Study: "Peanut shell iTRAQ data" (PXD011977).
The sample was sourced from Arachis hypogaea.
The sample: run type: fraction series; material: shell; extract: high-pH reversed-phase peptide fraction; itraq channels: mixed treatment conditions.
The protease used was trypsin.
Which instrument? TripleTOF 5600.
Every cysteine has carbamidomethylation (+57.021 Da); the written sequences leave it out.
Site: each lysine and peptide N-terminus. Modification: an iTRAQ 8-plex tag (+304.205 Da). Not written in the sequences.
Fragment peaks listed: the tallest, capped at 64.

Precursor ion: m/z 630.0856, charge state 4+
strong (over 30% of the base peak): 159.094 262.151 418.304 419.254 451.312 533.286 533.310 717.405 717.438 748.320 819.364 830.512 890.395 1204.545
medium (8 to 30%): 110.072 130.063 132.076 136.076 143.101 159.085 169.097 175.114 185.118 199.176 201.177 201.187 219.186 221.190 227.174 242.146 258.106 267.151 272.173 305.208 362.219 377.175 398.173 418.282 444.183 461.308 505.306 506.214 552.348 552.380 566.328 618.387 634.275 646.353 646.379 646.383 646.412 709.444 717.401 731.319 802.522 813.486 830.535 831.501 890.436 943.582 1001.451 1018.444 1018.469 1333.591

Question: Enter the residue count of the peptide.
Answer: 19 residues.

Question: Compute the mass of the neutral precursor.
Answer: Using (m/z − 1.00728) × 4, the mass is 2516.313 Da.

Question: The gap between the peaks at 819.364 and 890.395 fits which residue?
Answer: The peaks are 71.031 apart, matching alanine (A) with residue mass 71.037.

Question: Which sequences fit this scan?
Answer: NNLALLLQEWQAANQEDSR (very high, 99%)

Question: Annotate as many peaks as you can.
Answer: 419.254 [b1] | 830.512 [b5] | 262.151 [y2] | 890.395 [y8] | 159.094 [imm. W] | 748.320 [y6] | 1204.545 [y10] | 819.364 [y7] | 646.383 [b3] | 505.306 [a2] | 943.582 [b6] | 1018.444 [y9] | 618.387 [a3] | 444.183 [QEW internal] | 634.275 [y5] | 1333.591 [y11] | 506.214 [y4] | 813.486 [b5-NH3] | 377.175 [y3] | 731.319 [y12²⁺]

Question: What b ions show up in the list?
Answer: b1, b3, b5 and b6.

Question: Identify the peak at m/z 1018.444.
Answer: m/z 1018.444 is identified as y9, representing the last 9 residues (QAANQEDSR), charge 1+.

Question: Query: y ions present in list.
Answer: y2, y3, y4, y5, y6, y7, y8, y9, y10, y11 and y12.

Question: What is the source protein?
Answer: GH18 domain-containing protein (Ahy_A01g001338, A0A445EMV1), residues 149 to 167; the same sequence is also encoded elsewhere (other genes: 1).